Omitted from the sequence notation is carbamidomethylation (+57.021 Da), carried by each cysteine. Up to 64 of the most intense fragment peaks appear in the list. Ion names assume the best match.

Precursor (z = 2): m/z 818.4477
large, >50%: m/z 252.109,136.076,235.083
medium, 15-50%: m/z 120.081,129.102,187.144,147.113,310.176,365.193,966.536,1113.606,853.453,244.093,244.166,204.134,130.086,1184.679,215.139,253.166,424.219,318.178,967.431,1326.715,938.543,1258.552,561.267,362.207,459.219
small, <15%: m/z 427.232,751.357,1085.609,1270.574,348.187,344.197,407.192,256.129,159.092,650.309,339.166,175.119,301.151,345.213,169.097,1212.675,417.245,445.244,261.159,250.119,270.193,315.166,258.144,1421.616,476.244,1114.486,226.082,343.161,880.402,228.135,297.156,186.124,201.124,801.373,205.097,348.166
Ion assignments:
120.081  Imm-F
129.102  y1-H2O
130.086  y1-NH3
136.076  Imm-Y
147.113  y1
253.166  b2-NH3
270.193  b2
301.151  int TAQ
310.176  y2
407.192  y3-NH3
424.219  y3
427.232  b8 2+
853.453  b8
938.543  a9
966.536  b9
1085.609  a10
1113.606  b10
1184.679  a11
1212.675  b11
1326.715  b12
First choice: LRPETAQGIFVNYK
Posterior probability: 99%
Formula: C75H118N20O21
Calculated monoisotopic mass: 1634.8780 Da
Mass error: +1.7 ppm
Bond coverage: 7 of 13
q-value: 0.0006
Organism: Staphylococcus aureus
Measured neutral mass: 1634.881 Da
Cleavage: one end was not made by the enzyme

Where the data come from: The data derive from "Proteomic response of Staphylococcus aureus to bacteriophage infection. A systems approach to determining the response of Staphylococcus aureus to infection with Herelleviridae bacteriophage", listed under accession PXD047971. This one is from Staphylococcus aureus. Recorded for this sample: strain: SA191REV (sequence type 239); material: cells; medium: LB. Proteins were proteolysed with trypsin. Measured on Q Exactive HF.